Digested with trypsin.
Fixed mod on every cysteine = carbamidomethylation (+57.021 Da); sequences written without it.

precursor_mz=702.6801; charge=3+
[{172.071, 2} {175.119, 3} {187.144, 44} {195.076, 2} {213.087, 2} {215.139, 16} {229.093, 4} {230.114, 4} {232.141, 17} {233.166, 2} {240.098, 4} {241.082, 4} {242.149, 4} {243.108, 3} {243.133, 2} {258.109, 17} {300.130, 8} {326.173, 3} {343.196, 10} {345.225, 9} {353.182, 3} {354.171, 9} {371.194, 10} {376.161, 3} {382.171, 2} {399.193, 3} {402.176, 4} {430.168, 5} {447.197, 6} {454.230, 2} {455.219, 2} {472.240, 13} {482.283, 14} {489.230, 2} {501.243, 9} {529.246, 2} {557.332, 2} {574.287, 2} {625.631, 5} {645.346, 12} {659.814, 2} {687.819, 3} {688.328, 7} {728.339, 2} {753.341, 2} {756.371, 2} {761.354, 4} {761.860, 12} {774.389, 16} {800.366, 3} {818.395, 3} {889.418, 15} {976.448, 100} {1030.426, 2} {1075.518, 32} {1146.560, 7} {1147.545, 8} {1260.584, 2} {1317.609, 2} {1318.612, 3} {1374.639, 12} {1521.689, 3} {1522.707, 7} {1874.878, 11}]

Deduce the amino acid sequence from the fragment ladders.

For precursor m/z 702.6801 and charge 3+: neutral mass 2105.018 Da.

Here is the y series, read from the C-terminus and starting from water plus a proton (19.018):
y1 175.119: +156.101 = R
y2 232.141: +57.022 = G
y3 345.225: +113.084 = L/I
y4 482.283: +137.058 = H
y5 645.346: +163.063 = Y
y6 774.389: +129.043 = E
y7 889.418: +115.029 = D
y8 976.448: +87.030 = S
y9 1075.518: +99.070 = V
y10 1146.560: +71.042 = A
y11 1260.584: +114.024 = N
y12 1317.609: +57.025 = G
y13 1374.639: +57.030 = G
y14 1521.689: +147.050 = F
How far from the last y ion to MH+? 584.34 = an unassigned stretch

b ions in order from the N-terminus, measured from a proton (1.007):
b2 215.139: +214.132 = possibly L/I + T
b3 343.196: +128.057 = Q
b4 472.240: +129.044 = E
b 1874.878: +1402.638 = an unassigned stretch
Between the last b ion and the whole peptide (MH+ - H2O): 213.14 = possibly G + R

Between the cleavages of b 472.240 and y 1521.689, by the precursor mass: 113.10 = L/I

What the steps support is {214.132}QELFGGNAVSDEYHLGR; they leave the rest open. Any L could be I.

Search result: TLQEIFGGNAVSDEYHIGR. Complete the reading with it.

TL weighs 214.132, for the gap of 214.132.
Total: 2105.018 Da calculated, 2105.018 Da from the precursor.

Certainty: 0.99
Fragment annotation: int(GN) (172.071); y1 (175.119); a2 (187.144); b2 (215.139); int(GGN) (229.093); int(QE-28) (230.114); y2 (232.141); int(QE-18) (240.098); int(LQ) (242.149); int(GNA) (243.108); int(EI) (243.133); int(QE) (258.109); int(GGNA) (300.130); b3-17 (326.173); b3 (343.196); y3 (345.225); int(LQE-18) (353.182); int(LQE) (371.194); int(FGGN) (376.161); b4-18 (454.230); b4-17 (455.219); b4 (472.240); y4 (482.283); y5 (645.346); y13(2+) (687.819); y6-18 (756.371); y14(2+) (761.354); y6 (774.389); y7 (889.418); y8 (976.448); y9 (1075.518); y10 (1146.560); y11 (1260.584); y12 (1317.609); y12 iso1 (1318.612); y13 (1374.639); y14 (1521.689); b17 (1874.878)